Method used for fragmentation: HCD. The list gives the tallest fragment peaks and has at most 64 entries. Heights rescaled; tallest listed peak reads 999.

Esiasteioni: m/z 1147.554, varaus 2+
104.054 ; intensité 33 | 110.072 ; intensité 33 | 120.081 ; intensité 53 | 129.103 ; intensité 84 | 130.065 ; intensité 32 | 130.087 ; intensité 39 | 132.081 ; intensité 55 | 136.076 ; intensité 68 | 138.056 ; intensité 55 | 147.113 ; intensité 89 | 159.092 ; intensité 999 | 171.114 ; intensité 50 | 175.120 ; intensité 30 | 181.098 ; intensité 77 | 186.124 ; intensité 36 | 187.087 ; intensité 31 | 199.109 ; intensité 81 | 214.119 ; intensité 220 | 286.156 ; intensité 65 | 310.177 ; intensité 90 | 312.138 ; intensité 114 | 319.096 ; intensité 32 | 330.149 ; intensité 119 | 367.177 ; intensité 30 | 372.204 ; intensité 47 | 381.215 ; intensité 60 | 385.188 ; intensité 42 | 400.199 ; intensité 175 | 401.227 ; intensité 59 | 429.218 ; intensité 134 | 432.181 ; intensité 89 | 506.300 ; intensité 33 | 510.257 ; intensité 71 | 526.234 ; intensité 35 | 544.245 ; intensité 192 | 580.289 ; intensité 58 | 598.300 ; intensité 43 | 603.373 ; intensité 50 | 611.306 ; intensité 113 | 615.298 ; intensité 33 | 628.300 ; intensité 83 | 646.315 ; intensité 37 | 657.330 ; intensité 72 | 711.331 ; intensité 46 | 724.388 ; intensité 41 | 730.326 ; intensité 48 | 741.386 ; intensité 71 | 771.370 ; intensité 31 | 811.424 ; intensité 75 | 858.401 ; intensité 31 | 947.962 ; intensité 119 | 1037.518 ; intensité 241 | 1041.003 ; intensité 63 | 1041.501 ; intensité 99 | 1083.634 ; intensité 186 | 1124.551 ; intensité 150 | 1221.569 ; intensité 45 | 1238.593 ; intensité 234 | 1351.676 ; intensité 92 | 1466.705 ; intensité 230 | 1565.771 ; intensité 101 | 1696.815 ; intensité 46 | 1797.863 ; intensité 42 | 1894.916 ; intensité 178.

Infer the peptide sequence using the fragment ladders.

For precursor m/z 1147.554 and charge 2+: neutral mass 2293.093 Da.

With water plus a proton (19.018) as the starting point, the y ladder from the C-terminus reads:
y1 147.113: +128.095 = K
y2 310.177: +163.064 = Y
y3 381.215: +71.038 = A
y4 510.257: +129.042 = E
y5 611.306: +101.049 = T
y6 724.388: +113.082 = L/I
y7 811.424: +87.036 = S
y9 1037.518: +226.094 = possibly E + P
y10 1124.551: +87.033 = S
y11 1238.593: +114.042 = N
y12 1351.676: +113.083 = L/I
y13 1466.705: +115.029 = D
y14 1565.771: +99.066 = V
y15 1696.815: +131.044 = M
y16 1797.863: +101.048 = T
y17 1894.916: +97.053 = P
The last y ion falls 399.18 short of MH+, which corresponds to a stretch that the mass alone does not identify

b-ion ladder, read starting at the N-terminus, from a single proton (1.007):
b2 214.119: +213.112 = possibly G + R, or N + V
b3 400.199: +186.080 = W
b5 598.300: +198.101 = possibly P + T

What the steps support is (213.112 Da)WPTMVDLNS(226.094 Da)SLTEAYK; they leave the rest open. Read L as L or I.

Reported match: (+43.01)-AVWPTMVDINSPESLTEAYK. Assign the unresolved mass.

213.112: (+43.01)-AV, 213.111 by calculation
226.094: PE, 226.095 by calculation
The whole peptide comes to 2293.094 Da, against 2293.093 measured.

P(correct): 0.99
Annotated peaks: 104.054 imm(M), 129.103 y1-H2O, 130.087 y1-NH3, 136.076 imm(Y), 147.113 y1, 159.092 imm(W), 171.114 PT-CO internal, 181.098 PT-H2O internal, 186.124 a2, 199.109 PT internal, 214.119 b2, 286.156 VW internal, 310.177 y2, 312.138 PTM-H2O internal, 330.149 PTM internal, 367.177 WPT-H2O internal, 372.204 a3, 381.215 y3, 385.188 WPT internal, 400.199 b3, 429.218 PTMV internal, 510.257 y4, 544.245 PTMVD internal, 580.289 b5-H2O, 598.300 b5, 611.306 y5, 657.330 PTMVDI internal, 711.331 b6-H2O, 724.388 y6, 811.424 y7, 947.962 y17 2+, 1037.518 y9, 1041.003 y18 2+, 1041.501 y18 2+ iso1, 1124.551 y10, 1221.569 y11-NH3, 1238.593 y11, 1351.676 y12, 1466.705 y13, 1565.771 y14, 1696.815 y15, 1797.863 y16, 1894.916 y17